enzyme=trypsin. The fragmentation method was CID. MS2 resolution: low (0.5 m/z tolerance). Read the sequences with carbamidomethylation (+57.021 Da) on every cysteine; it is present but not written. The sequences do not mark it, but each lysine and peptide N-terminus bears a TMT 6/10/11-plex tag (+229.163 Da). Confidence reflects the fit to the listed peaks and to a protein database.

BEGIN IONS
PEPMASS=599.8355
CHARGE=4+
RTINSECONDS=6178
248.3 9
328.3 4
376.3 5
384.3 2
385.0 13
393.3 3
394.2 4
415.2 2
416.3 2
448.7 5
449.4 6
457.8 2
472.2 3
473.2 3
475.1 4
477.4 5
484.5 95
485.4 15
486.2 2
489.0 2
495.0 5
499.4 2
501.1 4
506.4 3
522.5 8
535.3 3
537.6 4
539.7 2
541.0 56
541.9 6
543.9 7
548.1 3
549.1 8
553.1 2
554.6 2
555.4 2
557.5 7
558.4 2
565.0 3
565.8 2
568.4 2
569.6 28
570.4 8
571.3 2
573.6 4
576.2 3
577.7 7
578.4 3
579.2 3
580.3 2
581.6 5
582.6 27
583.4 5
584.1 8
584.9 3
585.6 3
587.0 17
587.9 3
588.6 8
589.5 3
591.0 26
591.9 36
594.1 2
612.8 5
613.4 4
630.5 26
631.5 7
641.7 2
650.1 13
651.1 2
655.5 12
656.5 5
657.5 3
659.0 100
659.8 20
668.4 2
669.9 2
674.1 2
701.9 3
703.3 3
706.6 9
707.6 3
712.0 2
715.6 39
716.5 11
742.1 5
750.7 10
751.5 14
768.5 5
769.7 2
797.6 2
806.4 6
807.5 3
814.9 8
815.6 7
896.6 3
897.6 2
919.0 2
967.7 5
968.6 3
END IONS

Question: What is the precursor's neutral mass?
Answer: The value is 2395.313 Da, the product of (m/z − 1.00728) and 4.

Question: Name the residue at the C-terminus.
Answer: K, that is, lysine.

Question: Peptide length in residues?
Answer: 18 amino acid residues.

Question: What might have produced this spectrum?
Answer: LQLALQALGSEEETNHGK (99%)

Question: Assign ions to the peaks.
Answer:
mz,ion
376.3,y1
385.0,b5 2+
484.5,b7 2+
541.0,b8 2+
569.6,b9 2+
587.0,y8 2+
630.5,y9 2+
650.1,y10-H2O 2+
655.5,b4
656.5,b4 M+1
659.0,y10 2+
706.6,y11-H2O 2+
715.6,y11 2+
967.7,b7
968.6,b7 M+1

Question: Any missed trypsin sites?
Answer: There are none.